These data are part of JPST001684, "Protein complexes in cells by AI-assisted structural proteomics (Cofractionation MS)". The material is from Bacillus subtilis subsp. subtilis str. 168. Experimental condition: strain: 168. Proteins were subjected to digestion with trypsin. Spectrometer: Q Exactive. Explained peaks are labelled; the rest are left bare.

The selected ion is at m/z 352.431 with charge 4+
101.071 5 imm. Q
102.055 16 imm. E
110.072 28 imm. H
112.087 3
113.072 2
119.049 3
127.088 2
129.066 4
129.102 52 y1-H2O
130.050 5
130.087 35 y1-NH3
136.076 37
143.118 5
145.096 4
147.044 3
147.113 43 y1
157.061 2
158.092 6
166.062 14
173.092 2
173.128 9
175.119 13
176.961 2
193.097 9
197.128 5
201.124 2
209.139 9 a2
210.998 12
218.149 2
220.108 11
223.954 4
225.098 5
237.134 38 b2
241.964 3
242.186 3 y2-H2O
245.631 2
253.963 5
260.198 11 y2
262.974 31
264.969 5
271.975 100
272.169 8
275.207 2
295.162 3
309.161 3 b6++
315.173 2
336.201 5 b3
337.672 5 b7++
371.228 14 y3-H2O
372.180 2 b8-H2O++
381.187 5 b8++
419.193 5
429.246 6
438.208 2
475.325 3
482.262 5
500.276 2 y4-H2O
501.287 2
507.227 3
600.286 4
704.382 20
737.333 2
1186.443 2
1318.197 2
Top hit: VHVSGHGSQEELK
Probability: 99%
Could also be: n/a
Mods: none
Monoisotopic mass: 1405.6950 Da
Intensity explained: 42%
Source protein: Ribonuclease J2 (rnjB, O31760)
Measured neutral mass: 1405.695 Da
Order not shown by the fragments: V1-H2, S4-H6, Q9-E11